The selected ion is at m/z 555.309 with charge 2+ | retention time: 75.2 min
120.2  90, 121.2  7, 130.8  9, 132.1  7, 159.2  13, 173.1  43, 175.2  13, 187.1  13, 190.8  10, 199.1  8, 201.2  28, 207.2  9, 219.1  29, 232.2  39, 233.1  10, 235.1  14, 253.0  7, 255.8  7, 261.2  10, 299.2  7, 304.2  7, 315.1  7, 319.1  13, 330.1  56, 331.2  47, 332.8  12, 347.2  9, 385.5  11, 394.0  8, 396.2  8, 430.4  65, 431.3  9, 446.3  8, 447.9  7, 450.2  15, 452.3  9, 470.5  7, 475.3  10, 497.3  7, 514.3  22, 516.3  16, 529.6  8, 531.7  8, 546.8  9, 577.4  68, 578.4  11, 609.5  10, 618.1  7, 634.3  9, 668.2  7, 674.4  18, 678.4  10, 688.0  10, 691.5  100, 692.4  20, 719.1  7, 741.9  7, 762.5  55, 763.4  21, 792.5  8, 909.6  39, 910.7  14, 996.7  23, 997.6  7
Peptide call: LSFANFVVGR 0.99
PTMs: none
Elemental formula: C52H80N14O13
Cleavages seen: 8 of 9
Protein: Chromosomal replication initiator protein DnaA (dnaA, A0AAX3WHE8)
Protein positions: 165-174
Organism: Methylorubrum extorquens
Measured neutral mass: 1108.603 Da
Order not fixed by the main ion series: none
Fragment annotation:
- immonium F, 120.2
- a2+, 173.1
- y1+, 175.2
- b2+, 201.2
- y2+, 232.2
- y4+, 430.4
- y4+ iso1, 431.3
- b5-NH3+, 516.3
- y5+, 577.4
- y5+ iso1, 578.4
- y6-NH3+, 674.4
- y6+, 691.5
- y6+ iso1, 692.4
- y7+, 762.5
- y7+ iso1, 763.4
- y8+, 909.6
- y8+ iso1, 910.7
- y9+, 996.7
- y9+ iso1, 997.6

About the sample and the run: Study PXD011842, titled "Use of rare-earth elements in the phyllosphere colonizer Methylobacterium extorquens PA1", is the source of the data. This one is from Methylorubrum extorquens PA1. Sample details: strain: PA1; material: bacterial cells. The digestion used trypsin. Note that the data were acquired on Orbitrap Fusion with HCD fragmentation. Fragment tolerance: 0.5 m/z.